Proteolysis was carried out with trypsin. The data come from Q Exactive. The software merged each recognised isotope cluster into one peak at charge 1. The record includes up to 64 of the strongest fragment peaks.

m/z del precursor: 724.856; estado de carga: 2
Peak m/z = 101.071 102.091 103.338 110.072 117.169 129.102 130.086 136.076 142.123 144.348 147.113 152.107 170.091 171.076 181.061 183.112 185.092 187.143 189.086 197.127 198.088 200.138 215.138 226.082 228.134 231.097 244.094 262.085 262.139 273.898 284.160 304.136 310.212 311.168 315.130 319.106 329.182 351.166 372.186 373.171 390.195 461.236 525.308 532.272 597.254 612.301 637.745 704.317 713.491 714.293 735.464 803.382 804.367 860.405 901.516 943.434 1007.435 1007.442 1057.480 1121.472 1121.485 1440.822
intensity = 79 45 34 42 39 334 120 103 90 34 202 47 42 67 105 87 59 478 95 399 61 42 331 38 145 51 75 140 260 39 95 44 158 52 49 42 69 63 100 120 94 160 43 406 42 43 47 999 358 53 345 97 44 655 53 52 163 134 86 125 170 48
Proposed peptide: ITLNM(+15.99)GVGDAAQDK
Probability: 99%
Competing matches: n/a
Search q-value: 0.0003 | Order not fixed by the main ion series: I1-T2, G8-D9
Ions assigned:
y1+: 147.113
y2+: 262.139
y3+: 390.195
y4+: 461.236
y5+: 532.272
y7+: 704.317
y8+: 803.382
y9+: 860.405
y10+: 1007.442
y11+: 1121.485
b2+: 215.138
y1-H2O+: 129.102
y1-NH3+: 130.086
y3-H2O+: 372.186
y3-NH3+: 373.171
y11-CH4SO+: 1057.480
b2-H2O+: 197.127
b3-H2O+: 310.212
a2+: 187.143
LN-CO internal: 200.138
LN internal: 228.134
QD internal: 244.094
NM(+15.99) internal: 262.085
TLN-H2O internal: 311.168
AQD internal: 315.130
NM(+15.99)G internal: 319.106
TLN internal: 329.182
imm(Q): 101.071